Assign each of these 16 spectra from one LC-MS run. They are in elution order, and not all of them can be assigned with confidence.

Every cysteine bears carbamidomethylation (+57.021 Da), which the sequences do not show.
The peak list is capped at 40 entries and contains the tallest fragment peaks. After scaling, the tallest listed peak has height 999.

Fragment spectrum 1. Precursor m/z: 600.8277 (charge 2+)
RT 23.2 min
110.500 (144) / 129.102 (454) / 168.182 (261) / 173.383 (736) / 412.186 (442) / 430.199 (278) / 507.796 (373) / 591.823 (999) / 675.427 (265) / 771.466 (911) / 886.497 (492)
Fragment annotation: 591.823 is precursor-H2O++ | 771.466 is y7 | 886.497 is y8 | 129.102 is y1-H2O | 412.186 is b4-H2O | 507.796 is y9++ | 430.199 is b4
Putative IDs:
1) EGKDPTDVVLK: 90%
Modified residues: none
Molecular formula: C52H89N13O19
Precursor mass error: +0.9 ppm
Bond coverage: 3 of 10
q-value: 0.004
Protein's organism: Ferrimicrobium acidiphilum

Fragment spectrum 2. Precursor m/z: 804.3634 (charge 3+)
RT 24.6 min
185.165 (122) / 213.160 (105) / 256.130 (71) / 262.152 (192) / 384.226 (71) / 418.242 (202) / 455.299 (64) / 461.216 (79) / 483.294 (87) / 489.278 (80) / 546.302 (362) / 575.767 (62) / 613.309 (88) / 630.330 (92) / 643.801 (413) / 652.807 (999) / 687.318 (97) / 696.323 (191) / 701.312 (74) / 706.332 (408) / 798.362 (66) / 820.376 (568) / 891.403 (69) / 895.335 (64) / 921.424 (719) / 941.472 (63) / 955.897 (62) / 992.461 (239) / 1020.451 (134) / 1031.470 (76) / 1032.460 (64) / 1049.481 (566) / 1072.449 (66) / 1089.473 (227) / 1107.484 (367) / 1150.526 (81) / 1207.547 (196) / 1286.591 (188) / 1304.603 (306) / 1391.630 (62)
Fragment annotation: 652.807 is y14++ | 921.424 is y9 | 820.376 is y8 | 1049.481 is y11 | 643.801 is y14-H2O++ | 706.332 is y7 | 1107.484 is b10 | 546.302 is y6 | 1304.603 is y14 | 992.461 is y10 | 1089.473 is b10-H2O | 418.242 is y4 | 1207.547 is y13 | 262.152 is y2 | 696.323 is y15++ | 1286.591 is y14-H2O | 1020.451 is b9 | 185.165 is a2 | 213.160 is b2 | 687.318 is y15-H2O++ | 630.330 is b6 | 613.309 is b6-NH3 | 483.294 is b5 | 1150.526 is y12 | 489.278 is y5 | 461.216 is y9++ | 1031.470 is y11-H2O | 256.130 is PGT internal | 384.226 is b4 | 891.403 is b8 | 798.362 is precursor-H2O+++ | 1032.460 is y11-NH3 | 455.299 is a5 | 1391.630 is y15 | 955.897 is y19-H2O++ | 575.767 is y12++
Putative IDs:
1) LVNGVM[+15.9949]TCESPGTGATNCGAGVSR: 99%
Modified residues: oxidation on M6
Molecular formula: C94H159N31O37S3
Precursor mass error: +0.3 ppm
Bond coverage: 18 of 23
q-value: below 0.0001
Protein's organism: Ferrimicrobium acidiphilum

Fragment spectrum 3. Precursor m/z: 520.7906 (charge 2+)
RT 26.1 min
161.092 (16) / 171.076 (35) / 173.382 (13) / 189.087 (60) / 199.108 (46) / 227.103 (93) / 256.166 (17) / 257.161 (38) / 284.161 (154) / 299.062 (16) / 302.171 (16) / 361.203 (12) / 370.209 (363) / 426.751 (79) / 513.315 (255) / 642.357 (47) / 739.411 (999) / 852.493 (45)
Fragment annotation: 739.411 is y7 | 370.209 is y7++ | 513.315 is y5 | 284.161 is b3-H2O | 227.103 is PE internal | 426.751 is y8++ | 189.087 is b2 | 642.357 is y6 | 199.108 is PE-CO internal | 852.493 is y8 | 257.161 is y5++ | 171.076 is b2-H2O | 161.092 is a2 | 302.171 is b3 | 361.203 is y7-H2O++
Putative IDs:
1) STIPEPAGLR: 90%
Modified residues: none
Molecular formula: C45H77N13O15
Precursor mass error: +0.4 ppm
Bond coverage: 4 of 9
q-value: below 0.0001
Protein's organism: Ferrimicrobium acidiphilum

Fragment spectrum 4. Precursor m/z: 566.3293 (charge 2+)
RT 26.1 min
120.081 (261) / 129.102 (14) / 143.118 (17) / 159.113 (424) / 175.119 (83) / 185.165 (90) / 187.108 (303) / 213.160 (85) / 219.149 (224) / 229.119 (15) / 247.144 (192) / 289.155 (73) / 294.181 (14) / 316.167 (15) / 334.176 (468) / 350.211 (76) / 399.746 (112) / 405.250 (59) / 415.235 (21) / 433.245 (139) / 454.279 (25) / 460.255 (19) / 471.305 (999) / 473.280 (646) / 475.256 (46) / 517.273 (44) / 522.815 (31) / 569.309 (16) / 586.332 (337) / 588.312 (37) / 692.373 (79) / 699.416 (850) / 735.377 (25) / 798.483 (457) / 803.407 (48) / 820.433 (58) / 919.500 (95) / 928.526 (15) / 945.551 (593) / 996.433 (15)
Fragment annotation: 471.305 is y4 | 699.416 is y6 | 473.280 is y8++ | 945.551 is y8 | 334.176 is b3 | 798.483 is y7 | 159.113 is a2 | 586.332 is y5 | 187.108 is b2 | 120.081 is Imm-F | 219.149 is VF-CO internal | 247.144 is VF internal | 433.245 is b4 | 399.746 is y7++ | 185.165 is VI-CO internal | 213.160 is VI internal | 175.119 is y1 | 350.211 is y6++ | 405.250 is a4 | 475.256 is FVID internal | 522.815 is y9++ | 454.279 is y4-NH3 | 415.235 is b4-H2O | 569.309 is y5-NH3 | 928.526 is y8-NH3 | 316.167 is b3-H2O | 229.119 is ID internal
Putative IDs:
1) SVFVIDPAKR: 99%
Modified residues: none
Molecular formula: C52H86N14O14
Precursor mass error: -0.7 ppm
Bond coverage: 7 of 9
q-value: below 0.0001
Protein's organism: Ferrimicrobium acidiphilum

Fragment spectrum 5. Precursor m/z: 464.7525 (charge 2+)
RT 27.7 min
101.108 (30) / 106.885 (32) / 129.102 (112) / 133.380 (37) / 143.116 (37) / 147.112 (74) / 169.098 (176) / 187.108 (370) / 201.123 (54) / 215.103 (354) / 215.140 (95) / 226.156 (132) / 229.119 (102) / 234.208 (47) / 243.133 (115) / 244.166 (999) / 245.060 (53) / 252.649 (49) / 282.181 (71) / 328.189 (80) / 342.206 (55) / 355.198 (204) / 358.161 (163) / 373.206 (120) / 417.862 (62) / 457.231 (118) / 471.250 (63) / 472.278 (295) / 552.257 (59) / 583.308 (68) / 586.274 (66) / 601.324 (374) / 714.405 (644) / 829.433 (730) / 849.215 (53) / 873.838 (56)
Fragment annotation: 244.166 is y2 | 829.433 is y7 | 714.405 is y6 | 601.324 is y5 | 187.108 is a2 | 215.103 is b2 | 472.278 is y4 | 355.198 is y3-H2O | 358.161 is DLE internal | 226.156 is y2-H2O | 373.206 is y3 | 457.231 is b4 | 243.133 is LE internal | 129.102 is y1-H2O | 229.119 is DL internal | 215.140 is LE-CO internal | 328.189 is b3 | 147.112 is y1 | 583.308 is y5-H2O | 471.250 is LEVE internal | 342.206 is LEV internal | 201.123 is DL-CO internal | 101.108 is Imm-K
Putative IDs:
1) VDLEVEPK: 99%
Modified residues: none
Molecular formula: C41H69N9O15
Precursor mass error: -0.9 ppm
Bond coverage: 7 of 7
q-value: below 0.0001
Protein's organism: Ferrimicrobium acidiphilum

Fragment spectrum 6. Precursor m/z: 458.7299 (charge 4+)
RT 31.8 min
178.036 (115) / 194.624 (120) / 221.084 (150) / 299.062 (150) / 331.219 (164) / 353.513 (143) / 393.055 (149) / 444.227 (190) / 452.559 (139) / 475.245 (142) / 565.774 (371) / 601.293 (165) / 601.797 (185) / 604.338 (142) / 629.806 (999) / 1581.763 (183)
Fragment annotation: 629.806 is y11++ | 565.774 is y9++ | 444.227 is y6++ | 601.797 is y10++ isotope | 601.293 is y10++ | 331.219 is y2 | 475.245 is b4
Putative IDs:
1) HHTVVGAGADFFFDRR: 90%
Modified residues: none
Molecular formula: C83H118N26O22
Precursor mass error: -0.5 ppm
Bond coverage: 6 of 15
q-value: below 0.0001
Protein's organism: Ferrimicrobium acidiphilum

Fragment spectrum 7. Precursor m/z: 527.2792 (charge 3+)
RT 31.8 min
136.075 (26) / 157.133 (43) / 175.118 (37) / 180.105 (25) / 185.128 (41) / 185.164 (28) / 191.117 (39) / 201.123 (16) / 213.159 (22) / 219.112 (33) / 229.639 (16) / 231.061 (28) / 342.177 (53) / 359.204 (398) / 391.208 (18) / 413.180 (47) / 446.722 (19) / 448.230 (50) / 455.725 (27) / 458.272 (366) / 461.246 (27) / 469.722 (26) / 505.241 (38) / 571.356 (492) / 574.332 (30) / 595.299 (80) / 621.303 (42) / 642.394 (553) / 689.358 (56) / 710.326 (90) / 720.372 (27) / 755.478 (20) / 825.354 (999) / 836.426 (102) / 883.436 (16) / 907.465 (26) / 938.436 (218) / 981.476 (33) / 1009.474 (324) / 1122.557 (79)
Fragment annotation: 825.354 is b7 | 642.394 is y6 | 571.356 is y5 | 359.204 is y3 | 458.272 is y4 | 1009.474 is b9 | 938.436 is b8 | 710.326 is b6 | 595.299 is b5 | 1122.557 is b10 | 342.177 is y3-NH3 | 448.230 is b4 | 413.180 is b7++ | 157.133 is IA-CO internal | 185.128 is IA internal | 505.241 is b9++ | 175.118 is y1 | 981.476 is a9 | 185.164 is IV-CO internal | 231.061 is DD internal | 469.722 is b8++ | 136.075 is Imm-Y | 180.105 is y3++ | 213.159 is IV internal | 755.478 is y7 | 391.208 is b3 | 229.639 is y4++
Putative IDs:
1) RAYGFDDIAIVPSR: 99%
Modified residues: none
Molecular formula: C71H110N20O21
Precursor mass error: +0.2 ppm
Bond coverage: 10 of 13
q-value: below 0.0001
Protein's organism: Ferrimicrobium acidiphilum
Probable second peptide in the scan: FAFDLAQSR (2+, m/z 527.77): 219.112 is b2 | 461.246 is y4 | 574.332 is y5 | 689.358 is y6 | 836.426 is y7 | 907.465 is y8

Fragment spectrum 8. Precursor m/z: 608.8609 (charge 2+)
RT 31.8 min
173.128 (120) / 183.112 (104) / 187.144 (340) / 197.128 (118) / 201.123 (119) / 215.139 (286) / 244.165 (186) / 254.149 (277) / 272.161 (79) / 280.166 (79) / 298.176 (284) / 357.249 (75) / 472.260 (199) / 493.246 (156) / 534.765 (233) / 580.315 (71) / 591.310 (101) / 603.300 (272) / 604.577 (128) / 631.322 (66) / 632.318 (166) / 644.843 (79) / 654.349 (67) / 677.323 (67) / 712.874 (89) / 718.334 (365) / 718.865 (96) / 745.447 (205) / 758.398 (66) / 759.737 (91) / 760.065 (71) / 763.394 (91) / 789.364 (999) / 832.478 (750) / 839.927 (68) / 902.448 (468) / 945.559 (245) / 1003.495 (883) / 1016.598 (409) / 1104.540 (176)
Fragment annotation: 832.478 is y8 | 1016.598 is y10 | 254.149 is b3-H2O | 945.559 is y9 | 745.447 is y7 | 244.165 is a3 | 173.128 is a2 | 201.123 is b2 | 183.112 is b2-H2O | 272.161 is b3
Putative IDs:
1) VTAISGDVLTLK: 90%
Modified residues: none
Molecular formula: C54H97N13O18
Precursor mass error: -0.2 ppm
Bond coverage: 4 of 11
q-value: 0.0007
Protein's organism: Ferrimicrobium acidiphilum
Probable second peptide in the scan: LTTLADMPMPK (2+, m/z 609.32): 215.139 is b2 | 472.260 is y4 | 603.300 is y5 | 789.364 is y7 | 902.448 is y8 | 1003.495 is y9 | 1104.540 is y10

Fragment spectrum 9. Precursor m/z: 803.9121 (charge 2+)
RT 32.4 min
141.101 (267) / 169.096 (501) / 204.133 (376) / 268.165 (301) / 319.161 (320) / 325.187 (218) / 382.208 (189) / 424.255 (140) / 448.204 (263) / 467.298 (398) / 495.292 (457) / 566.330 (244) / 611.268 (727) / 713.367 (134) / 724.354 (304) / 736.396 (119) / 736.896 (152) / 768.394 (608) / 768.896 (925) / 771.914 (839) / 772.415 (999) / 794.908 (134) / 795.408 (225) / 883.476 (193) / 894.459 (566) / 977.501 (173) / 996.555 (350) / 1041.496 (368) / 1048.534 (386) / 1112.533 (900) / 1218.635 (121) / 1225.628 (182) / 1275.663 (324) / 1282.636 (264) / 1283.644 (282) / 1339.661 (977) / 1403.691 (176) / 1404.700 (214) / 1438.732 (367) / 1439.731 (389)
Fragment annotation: 772.415 is precursor-CH4SO++ isotope | 1339.661 is y13 | 768.896 is y15++ isotope | 1112.533 is y10 | 771.914 is precursor-CH4SO++ | 611.268 is y5 | 768.394 is y15++ | 894.459 is y8 | 169.096 is b2 | 495.292 is b6 | 467.298 is a6 | 1439.731 is y14 isotope | 1048.534 is y10-CH4SO | 204.133 is y2 | 1041.496 is y9 | 1438.732 is y14 | 996.555 is b11 | 1275.663 is y13-CH4SO | 319.161 is y3 | 724.354 is y6 | 268.165 is b3 | 1283.644 is y12 isotope | 141.101 is a2 | 1282.636 is y12 | 448.204 is y4 | 566.330 is b7 | 795.408 is precursor-NH3++ | 325.187 is b4 | 1404.700 is b14 isotope | 883.476 is b10 | 382.208 is b5 | 1225.628 is y11 | 1403.691 is b14 | 977.501 is y9-CH4SO | 736.896 is y15-CH4SO++ isotope | 424.255 is PVGGI internal | 794.908 is precursor-H2O++ | 713.367 is b8 | 1218.635 is y12-CH4SO | 736.396 is y15-CH4SO++
Putative IDs:
1) APVGGIAM[+15.9949]GLIYEDGK: 99%
Modified residues: oxidation on M8
Molecular formula: C71H115N17O23S
Precursor mass error: +1.5 ppm
Bond coverage: 13 of 15
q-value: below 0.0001
Protein's organism: Ferrimicrobium acidiphilum

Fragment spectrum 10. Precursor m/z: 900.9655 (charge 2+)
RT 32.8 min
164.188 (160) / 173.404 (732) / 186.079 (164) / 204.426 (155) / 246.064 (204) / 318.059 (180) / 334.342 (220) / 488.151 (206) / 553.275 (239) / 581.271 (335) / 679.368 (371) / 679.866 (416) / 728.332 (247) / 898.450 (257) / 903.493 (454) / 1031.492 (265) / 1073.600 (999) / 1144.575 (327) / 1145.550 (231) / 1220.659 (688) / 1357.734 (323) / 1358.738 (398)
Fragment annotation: 1073.600 is y11 | 1220.659 is y12 | 903.493 is y9 | 679.866 is y13++ isotope | 1358.738 is y13 isotope | 679.368 is y13++ | 581.271 is b6 | 1357.734 is y13 | 898.450 is b9 | 728.332 is b7 | 553.275 is a6
Putative IDs:
1) GVDTAHFGLGSIGTDVVR: 60%
2) something else: 40%

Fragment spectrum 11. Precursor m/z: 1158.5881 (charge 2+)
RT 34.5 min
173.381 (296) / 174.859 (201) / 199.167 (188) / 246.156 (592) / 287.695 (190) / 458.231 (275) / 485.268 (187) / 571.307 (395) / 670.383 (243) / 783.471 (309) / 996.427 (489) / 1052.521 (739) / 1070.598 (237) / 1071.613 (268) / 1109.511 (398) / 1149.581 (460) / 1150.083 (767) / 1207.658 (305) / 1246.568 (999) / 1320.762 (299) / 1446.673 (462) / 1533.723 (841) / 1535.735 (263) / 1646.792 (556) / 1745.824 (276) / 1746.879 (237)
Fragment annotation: 1246.568 is y10 | 1533.723 is y13 | 1150.083 is precursor-NH3++ | 1052.521 is y18++ | 246.156 is y2 | 1646.792 is y14 | 996.427 is y8 | 1446.673 is y12 | 1149.581 is precursor-H2O++ | 1109.511 is y9 | 571.307 is b5 | 783.471 is b7 | 1207.658 is b11 | 1320.762 is b12 | 670.383 is b6 | 1070.598 is b10
Putative IDs:
1) LVKDDVLSSIHIEEFETDAR: 90%
Modified residues: none
Molecular formula: C101H162N26O36
Precursor mass error: -1.2 ppm
Bond coverage: 9 of 19
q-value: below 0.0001
Protein's organism: Ferrimicrobium acidiphilum

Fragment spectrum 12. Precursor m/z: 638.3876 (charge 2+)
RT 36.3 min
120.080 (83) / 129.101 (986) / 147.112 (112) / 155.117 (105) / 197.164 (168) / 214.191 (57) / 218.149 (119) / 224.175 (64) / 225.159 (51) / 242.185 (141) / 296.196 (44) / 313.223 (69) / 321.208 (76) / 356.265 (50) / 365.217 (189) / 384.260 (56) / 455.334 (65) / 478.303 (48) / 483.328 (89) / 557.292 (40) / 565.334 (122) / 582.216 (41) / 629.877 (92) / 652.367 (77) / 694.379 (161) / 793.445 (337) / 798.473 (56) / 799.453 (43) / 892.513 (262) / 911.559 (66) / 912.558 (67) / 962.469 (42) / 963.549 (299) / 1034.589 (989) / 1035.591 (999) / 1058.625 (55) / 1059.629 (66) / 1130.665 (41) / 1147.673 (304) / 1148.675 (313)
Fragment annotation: 1035.591 is y10 isotope | 1034.589 is y10 | 129.101 is y1-H2O | 793.445 is y7 | 1148.675 is y11 isotope | 1147.673 is y11 | 963.549 is y9 | 892.513 is y8 | 365.217 is y3 | 694.379 is y6 | 242.185 is b2 | 565.334 is y5 | 218.149 is y2 | 147.112 is y1 | 629.877 is precursor-NH3++ | 483.328 is b5 | 120.080 is Imm-F | 313.223 is b3 | 912.558 is b9 isotope | 911.559 is b9 | 1059.629 is b10 isotope | 455.334 is a5 | 224.175 is b2-H2O | 214.191 is a2 | 798.473 is b8 | 384.260 is b4 | 1058.625 is b10 | 225.159 is b2-NH3 | 356.265 is a4 | 478.303 is y4 | 296.196 is b3-NH3
Putative IDs:
1) KIAAVVESIFAK: 99%
Modified residues: none
Molecular formula: C60H102N14O16
Precursor mass error: +0.6 ppm
Bond coverage: 11 of 11
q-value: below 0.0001
Protein's organism: Ferrimicrobium acidiphilum

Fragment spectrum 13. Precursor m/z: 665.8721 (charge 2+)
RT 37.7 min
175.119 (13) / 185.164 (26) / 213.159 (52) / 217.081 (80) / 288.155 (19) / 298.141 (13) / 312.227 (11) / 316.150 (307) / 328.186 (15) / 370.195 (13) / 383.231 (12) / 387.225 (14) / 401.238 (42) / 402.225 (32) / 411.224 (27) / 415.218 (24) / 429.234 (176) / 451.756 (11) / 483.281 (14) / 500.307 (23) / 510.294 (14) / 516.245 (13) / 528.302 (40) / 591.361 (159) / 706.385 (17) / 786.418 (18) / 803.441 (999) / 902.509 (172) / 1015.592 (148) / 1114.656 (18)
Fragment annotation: 803.441 is y7 | 316.150 is b3 | 429.234 is b4 | 902.509 is y8 | 591.361 is y5 | 1015.592 is y9 | 217.081 is b2 | 213.159 is VL internal | 401.238 is a4 | 528.302 is b5 | 402.225 is y7++ | 411.224 is b4-H2O | 185.164 is VL-CO internal | 500.307 is a5 | 288.155 is a3 | 1114.656 is y10 | 786.418 is y7-NH3 | 706.385 is y6 | 328.186 is DVL internal | 510.294 is b5-H2O | 298.141 is b3-H2O | 175.119 is y1 | 516.245 is PDGFV internal | 451.756 is y8++ | 312.227 is VLV internal
Putative IDs:
1) TDVLVPDGFVIR: 99%
Modified residues: none
Molecular formula: C61H99N15O18
Precursor mass error: +0.3 ppm
Bond coverage: 7 of 11
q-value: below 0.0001
Protein's organism: Ferrimicrobium acidiphilum

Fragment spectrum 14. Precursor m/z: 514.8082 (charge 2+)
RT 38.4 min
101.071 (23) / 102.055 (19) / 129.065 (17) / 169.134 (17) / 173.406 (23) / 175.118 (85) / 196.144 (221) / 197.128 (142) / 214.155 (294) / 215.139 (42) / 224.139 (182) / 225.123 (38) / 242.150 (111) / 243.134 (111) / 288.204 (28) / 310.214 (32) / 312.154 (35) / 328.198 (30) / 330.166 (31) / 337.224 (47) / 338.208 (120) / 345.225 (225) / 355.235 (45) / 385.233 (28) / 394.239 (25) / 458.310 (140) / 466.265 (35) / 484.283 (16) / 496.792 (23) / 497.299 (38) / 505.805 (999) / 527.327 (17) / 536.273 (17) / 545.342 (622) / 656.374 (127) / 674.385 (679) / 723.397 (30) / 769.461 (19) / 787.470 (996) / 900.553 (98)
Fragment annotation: 505.805 is precursor-H2O++ | 787.470 is y7 | 674.385 is y6 | 545.342 is y5 | 214.155 is a2 | 345.225 is y3 | 224.139 is b2-H2O | 458.310 is y4 | 656.374 is y6-H2O | 338.208 is b3-NH3 | 243.134 is LE internal | 242.150 is b2 | 900.553 is y8 | 175.118 is y1 | 337.224 is b3-H2O | 355.235 is b3 | 215.139 is LE-CO internal | 225.123 is b2-NH3 | 312.154 is LES-H2O internal | 466.265 is b4-H2O | 330.166 is LES internal | 328.198 is y3-NH3 | 288.204 is y2 | 385.233 is y7-H2O++ | 394.239 is y7++ | 101.071 is a1 | 769.461 is y7-H2O | 102.055 is Imm-E | 527.327 is y5-H2O | 484.283 is b4
Putative IDs:
1) QLLESLGLR: 99%
Modified residues: none
Molecular formula: C45H81N13O14
Precursor mass error: -0.7 ppm
Bond coverage: 8 of 8
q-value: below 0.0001
Protein's organism: Ferrimicrobium acidiphilum

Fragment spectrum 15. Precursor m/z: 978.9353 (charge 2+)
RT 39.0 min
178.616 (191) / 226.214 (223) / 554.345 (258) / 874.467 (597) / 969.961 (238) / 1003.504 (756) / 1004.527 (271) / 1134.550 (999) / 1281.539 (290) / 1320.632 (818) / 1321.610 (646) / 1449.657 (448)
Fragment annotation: 1134.550 is y10 | 1320.632 is y11 | 1003.504 is y9 | 874.467 is y8
Putative IDs:
1) GYTDAEWMEGSEELIAR: 90%
Modified residues: none
Molecular formula: C84H125N21O31S
Precursor mass error: -0.5 ppm
Bond coverage: 4 of 16
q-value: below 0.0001
Protein's organism: Ferrimicrobium acidiphilum

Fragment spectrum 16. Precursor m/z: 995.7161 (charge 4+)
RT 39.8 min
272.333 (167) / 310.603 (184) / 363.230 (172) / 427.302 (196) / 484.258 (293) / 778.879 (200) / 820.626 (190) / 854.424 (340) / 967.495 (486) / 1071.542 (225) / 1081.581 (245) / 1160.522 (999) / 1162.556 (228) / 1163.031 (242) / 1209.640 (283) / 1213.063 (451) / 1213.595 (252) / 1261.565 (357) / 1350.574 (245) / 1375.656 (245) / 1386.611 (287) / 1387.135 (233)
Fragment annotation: 1160.522 is y10 | 967.495 is b9 | 1261.565 is y11 | 854.424 is b8 | 484.258 is b9++ | 1209.640 is b11 | 1350.574 is y23++ | 1163.031 is y20++ | 778.879 is b14++
Putative IDs:
1) IGHFAEAQILEAM[+15.9949]EVDYIDESEVLTPADESYHVDK: 60%
2) something else: 40%

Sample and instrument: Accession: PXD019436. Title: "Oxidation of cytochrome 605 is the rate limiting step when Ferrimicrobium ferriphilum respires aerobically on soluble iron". Sampled organism(s): Ferrimicrobium acidiphilum DSM 19497. Experimental condition: strain: DSM 19497; material: cells. The proteins were cleaved with trypsin. Acquisition details: instrument Orbitrap Fusion, fragmentation HCD.